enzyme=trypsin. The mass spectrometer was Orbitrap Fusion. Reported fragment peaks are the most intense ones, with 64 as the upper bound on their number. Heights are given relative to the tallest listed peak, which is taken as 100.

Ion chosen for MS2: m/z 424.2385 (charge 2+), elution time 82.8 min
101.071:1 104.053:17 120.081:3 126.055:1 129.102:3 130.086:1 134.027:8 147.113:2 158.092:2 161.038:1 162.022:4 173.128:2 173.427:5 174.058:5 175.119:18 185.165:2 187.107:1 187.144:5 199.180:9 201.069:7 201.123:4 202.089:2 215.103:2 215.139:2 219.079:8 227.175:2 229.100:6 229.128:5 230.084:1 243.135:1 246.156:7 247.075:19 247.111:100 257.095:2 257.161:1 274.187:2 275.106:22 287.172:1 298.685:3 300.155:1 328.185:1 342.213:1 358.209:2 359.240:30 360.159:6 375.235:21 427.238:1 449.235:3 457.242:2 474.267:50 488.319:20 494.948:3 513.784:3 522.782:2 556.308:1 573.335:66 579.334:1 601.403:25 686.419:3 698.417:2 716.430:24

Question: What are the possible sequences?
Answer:
1. MDLITVR - high

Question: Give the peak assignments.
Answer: 601.403 [y5]; 716.430 [y6]; 375.235 [y3]; 488.319 [y4]; 247.075 [b2]; 175.119 [y1]; 104.053 [imm M]; 219.079 [a2]; 360.159 [b3]; 158.092 [y1-17]; 358.209 [y3-17]; 274.187 [y2]; 698.417 [y6-18]; 257.161 [y2-17]

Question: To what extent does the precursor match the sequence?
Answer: Calc. m/z 424.2389, error -1.0 ppm.